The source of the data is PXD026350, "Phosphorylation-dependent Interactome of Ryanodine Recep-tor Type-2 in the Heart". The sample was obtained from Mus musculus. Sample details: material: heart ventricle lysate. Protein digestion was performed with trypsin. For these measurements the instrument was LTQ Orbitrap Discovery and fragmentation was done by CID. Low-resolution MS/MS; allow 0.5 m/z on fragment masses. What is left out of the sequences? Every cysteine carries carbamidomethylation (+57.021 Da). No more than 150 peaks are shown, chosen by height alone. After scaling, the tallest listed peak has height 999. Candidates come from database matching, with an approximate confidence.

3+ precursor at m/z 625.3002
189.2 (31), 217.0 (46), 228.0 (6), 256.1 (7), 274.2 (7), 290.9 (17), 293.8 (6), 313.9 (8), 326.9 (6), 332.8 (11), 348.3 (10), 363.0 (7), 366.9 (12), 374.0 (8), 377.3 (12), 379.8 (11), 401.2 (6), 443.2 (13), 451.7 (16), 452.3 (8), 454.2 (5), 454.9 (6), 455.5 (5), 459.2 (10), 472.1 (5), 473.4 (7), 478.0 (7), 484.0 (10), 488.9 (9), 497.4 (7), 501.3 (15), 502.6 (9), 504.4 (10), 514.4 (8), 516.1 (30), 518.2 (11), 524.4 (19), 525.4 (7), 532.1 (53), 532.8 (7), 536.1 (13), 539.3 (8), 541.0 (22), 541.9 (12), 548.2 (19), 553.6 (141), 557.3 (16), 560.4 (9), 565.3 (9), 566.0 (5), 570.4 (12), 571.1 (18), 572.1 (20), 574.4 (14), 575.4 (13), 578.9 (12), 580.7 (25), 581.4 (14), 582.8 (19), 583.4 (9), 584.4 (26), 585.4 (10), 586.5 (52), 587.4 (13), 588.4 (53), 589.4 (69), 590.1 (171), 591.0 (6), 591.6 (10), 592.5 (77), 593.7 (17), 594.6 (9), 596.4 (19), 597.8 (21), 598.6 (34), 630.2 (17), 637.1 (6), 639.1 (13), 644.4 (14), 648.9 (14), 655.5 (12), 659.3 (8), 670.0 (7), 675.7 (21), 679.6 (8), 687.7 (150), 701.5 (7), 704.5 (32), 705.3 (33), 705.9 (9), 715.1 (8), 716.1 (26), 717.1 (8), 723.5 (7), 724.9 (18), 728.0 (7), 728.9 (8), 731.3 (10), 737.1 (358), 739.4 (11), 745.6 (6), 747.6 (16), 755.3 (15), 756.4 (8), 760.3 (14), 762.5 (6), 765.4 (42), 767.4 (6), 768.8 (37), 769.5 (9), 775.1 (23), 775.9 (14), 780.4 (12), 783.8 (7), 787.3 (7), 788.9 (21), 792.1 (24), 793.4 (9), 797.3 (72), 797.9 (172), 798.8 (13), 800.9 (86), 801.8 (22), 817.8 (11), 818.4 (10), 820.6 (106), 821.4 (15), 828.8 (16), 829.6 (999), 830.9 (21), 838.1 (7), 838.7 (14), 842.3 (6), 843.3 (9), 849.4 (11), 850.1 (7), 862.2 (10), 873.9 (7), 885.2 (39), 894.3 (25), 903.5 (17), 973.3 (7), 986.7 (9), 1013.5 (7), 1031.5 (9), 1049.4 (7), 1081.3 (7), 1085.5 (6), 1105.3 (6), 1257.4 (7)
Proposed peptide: SEGQVDVEKWKFM(+15.99)M(+15.99)K
P(correct): 99%
Modified residues: oxidation on M13 and oxidation on M14
Chemical formula: C82H128N20O26S2
Monoisotopic mass: 1872.8750 Da
Matched intensity: 44%
Taxon: Mus musculus
Measured neutral mass: 1872.879 Da
Fragment matches: a2 = 189.2, b2 = 217.0, y13³⁺ = 553.6, y10²⁺ = 687.7, y11²⁺ = 737.1, y12²⁺ = 800.9, y13-H2O²⁺ = 820.6, y13²⁺ = 829.6